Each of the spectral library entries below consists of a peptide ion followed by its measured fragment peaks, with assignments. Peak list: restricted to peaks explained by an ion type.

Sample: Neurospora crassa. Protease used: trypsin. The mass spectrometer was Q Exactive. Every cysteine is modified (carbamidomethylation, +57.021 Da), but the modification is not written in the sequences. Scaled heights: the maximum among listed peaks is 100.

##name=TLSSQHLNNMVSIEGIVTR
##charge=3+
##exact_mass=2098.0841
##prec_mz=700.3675
Ion m/z,Intensity (%),annotation
101.071,17,imm(Q)
102.056,14,imm(E)
104.054,23,imm(M)
110.072,41,imm(H)
175.120,55,y1
187.145,100,a2
197.129,19,b2-H2O
215.140,52,b2
276.169,12,y2
282.145,14,int(IEG-H2O)
300.157,22,int(IEG)
375.236,12,y3
545.343,64,y5
674.387,49,y6
787.463,14,y7
874.502,90,y8
973.573,24,y9
995.492,23,b9
Match confidence: 99%

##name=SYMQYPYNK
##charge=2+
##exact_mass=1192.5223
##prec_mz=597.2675
Ion m/z,Intensity (%),annotation
101.072,15,imm(Q)
104.054,23,imm(M)
129.103,100,y1-H2O
130.087,33,y1-NH3
136.076,75,imm(Y)
147.113,89,y1
223.108,98,a2
244.129,8,y2-NH3
251.104,26,b2
261.157,27,y2
521.273,45,y4
684.332,11,y5
943.446,8,y7
Match confidence: 99%